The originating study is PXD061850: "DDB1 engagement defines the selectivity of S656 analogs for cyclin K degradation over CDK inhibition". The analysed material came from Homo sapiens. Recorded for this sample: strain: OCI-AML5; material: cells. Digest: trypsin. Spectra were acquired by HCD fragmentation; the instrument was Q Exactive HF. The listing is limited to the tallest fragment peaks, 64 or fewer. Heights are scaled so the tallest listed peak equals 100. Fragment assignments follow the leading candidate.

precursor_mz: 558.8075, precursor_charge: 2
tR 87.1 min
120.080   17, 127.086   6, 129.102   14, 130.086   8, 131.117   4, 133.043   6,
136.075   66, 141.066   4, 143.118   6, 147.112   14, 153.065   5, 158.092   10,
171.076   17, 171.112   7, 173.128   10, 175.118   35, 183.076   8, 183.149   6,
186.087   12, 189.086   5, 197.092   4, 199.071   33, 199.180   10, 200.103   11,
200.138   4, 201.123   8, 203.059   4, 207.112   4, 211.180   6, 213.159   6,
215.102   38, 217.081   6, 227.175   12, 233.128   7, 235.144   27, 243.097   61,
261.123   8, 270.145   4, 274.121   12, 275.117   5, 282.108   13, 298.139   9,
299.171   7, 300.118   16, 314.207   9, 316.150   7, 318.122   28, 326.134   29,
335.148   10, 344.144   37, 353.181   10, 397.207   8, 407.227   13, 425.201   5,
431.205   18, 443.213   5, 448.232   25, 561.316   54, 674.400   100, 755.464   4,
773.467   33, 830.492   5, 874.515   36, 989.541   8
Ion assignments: 674.40 [y5]; 243.10 [b2]; 561.32 [y4]; 215.10 [a2]; 344.14 [b3]; 874.52 [y7]; 175.12 [y1]; 199.07 [int DT-H2O]; 773.47 [y6]; 326.13 [b3-H2O]; 318.12 [y2-NH3]; 448.23 [y3]; 431.21 [y3-NH3]; 227.18 [int LI]; 274.12 [int LC(cam)]; 335.15 [y2]; 158.09 [y1-NH3]; 199.18 [int LI-CO]; 173.13 [int TV-CO]; 314.21 [int TVL]; 989.54 [y8]; 201.12 [int TV]; 316.15 [a3]; 213.16 [int VL]; 133.04 [immonium C(cam)]; 217.08 [int DT]; 189.09 [int DT-CO]; 425.20 [b4-H2O]; 443.21 [b4]
Putative peptide: (+26)-TDTVLILC(cam)R (fairly high, 85%)
Share of listed intensity explained: 64%
Bond coverage: 8 of 8
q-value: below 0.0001
From protein: Calcyclin-binding protein (CACYBP, Q9HB71)
Position in protein: 147-155
Measured neutral mass: 1115.600 Da